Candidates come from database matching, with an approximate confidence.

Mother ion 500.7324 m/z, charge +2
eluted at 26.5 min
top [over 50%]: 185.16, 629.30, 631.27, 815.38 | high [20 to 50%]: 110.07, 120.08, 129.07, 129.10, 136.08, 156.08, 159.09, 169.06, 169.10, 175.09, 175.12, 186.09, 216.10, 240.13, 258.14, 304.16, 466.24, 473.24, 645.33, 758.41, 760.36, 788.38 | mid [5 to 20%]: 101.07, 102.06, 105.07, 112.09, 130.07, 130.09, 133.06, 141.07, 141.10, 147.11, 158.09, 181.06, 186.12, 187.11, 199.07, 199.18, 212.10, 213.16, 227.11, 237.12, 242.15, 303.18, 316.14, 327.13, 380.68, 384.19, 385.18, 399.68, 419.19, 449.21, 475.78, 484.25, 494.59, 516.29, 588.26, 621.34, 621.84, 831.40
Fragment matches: 175.12 y1 +R, 303.18 y2 +Q, 466.24 y3 +Y, 629.30 y4 +Y, 815.38 y5 +W, 186.09 b2 +GQ, 449.21 y3-17, 399.68 y5-17^2, 169.06 b2-17, 158.09 a2, 101.07 immonium Q, 112.09 immonium R-17, 136.08 immonium Y, 159.09 immonium W
Hits:
1. GQWYYQR [probable, 90%]
Organism: Mycobacterium tuberculosis
Order not shown by the fragments: G1-Q2

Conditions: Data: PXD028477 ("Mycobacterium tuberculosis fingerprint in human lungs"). The study's record names Homo sapiens and Mycobacterium tuberculosis H37Rv. Sample conditions: material: exhaled breath condensate; extract: total protein, trypsin digest. The digestion used trypsin. Note that the instrument was Q Exactive HF-X.